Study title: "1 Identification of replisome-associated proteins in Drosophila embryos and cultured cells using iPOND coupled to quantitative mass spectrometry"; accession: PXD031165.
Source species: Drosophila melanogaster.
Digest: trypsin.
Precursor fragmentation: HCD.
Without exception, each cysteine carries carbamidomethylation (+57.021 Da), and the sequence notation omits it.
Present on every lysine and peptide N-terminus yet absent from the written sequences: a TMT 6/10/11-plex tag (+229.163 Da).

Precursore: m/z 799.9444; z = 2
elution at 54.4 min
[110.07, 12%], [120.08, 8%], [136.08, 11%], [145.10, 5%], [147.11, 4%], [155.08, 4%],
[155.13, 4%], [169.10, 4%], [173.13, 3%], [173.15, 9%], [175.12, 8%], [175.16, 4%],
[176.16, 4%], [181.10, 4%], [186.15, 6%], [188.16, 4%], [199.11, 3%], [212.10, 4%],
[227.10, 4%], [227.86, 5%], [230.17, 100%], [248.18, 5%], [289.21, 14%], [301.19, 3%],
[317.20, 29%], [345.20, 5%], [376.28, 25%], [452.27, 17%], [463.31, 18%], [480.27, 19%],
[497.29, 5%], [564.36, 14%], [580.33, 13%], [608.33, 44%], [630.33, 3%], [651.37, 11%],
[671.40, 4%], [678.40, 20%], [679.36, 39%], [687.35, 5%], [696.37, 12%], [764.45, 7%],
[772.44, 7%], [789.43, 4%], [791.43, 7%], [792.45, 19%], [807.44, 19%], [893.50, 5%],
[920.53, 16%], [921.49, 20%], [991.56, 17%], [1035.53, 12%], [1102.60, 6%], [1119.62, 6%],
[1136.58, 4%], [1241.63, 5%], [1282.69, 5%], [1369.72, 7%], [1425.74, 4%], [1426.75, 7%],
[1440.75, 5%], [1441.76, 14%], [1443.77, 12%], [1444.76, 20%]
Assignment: SYQALENTSK - 99%
Mods: only the fixed ones
Elemental formula: C64[13C]8H117N15[15N]2O23
Monoisotopic mass: 1597.8717 Da
Precursor mass error: +1.6 ppm
Explained intensity: 70%
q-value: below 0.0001
Protein: Ribosome biogenesis protein NOP53 (CG1785, Q9W3C2)
Protein's organism: Drosophila melanogaster
Fragment annotation:
[110.07, 12%] "?", [120.08, 8%] "?", [136.08, 11%] "immonium Y", [145.10, 5%] "?", [147.11, 4%] "?", [155.08, 4%] "?",
[155.13, 4%] "?", [169.10, 4%] "?", [173.13, 3%] "?", [173.15, 9%] "?", [175.12, 8%] "?", [175.16, 4%] "?",
[176.16, 4%] "?", [181.10, 4%] "?", [186.15, 6%] "?", [188.16, 4%] "?", [199.11, 3%] "?", [212.10, 4%] "?",
[227.10, 4%] "?", [227.86, 5%] "?", [230.17, 100%] "cleaved tag", [248.18, 5%] "?", [289.21, 14%] "a1", [301.19, 3%] "?",
[317.20, 29%] "b1", [345.20, 5%] "?", [376.28, 25%] "y1", [452.27, 17%] "a2", [463.31, 18%] "y2", [480.27, 19%] "b2",
[497.29, 5%] "?", [564.36, 14%] "y3", [580.33, 13%] "a3", [608.33, 44%] "b3", [630.33, 3%] "?", [651.37, 11%] "a4",
[671.40, 4%] "?", [678.40, 20%] "y4", [679.36, 39%] "b4", [687.35, 5%] "?", [696.37, 12%] "?", [764.45, 7%] "a5",
[772.44, 7%] "?", [789.43, 4%] "y5-H2O", [791.43, 7%] "prec-NH3++", [792.45, 19%] "b5", [807.44, 19%] "y5", [893.50, 5%] "a6",
[920.53, 16%] "y6", [921.49, 20%] "b6", [991.56, 17%] "y7", [1035.53, 12%] "b7", [1102.60, 6%] "y8-NH3", [1119.62, 6%] "y8",
[1136.58, 4%] "b8", [1241.63, 5%] "?", [1282.69, 5%] "y9", [1369.72, 7%] "?", [1425.74, 4%] "?", [1426.75, 7%] "?",
[1440.75, 5%] "?", [1441.76, 14%] "?", [1443.77, 12%] "?", [1444.76, 20%] "?"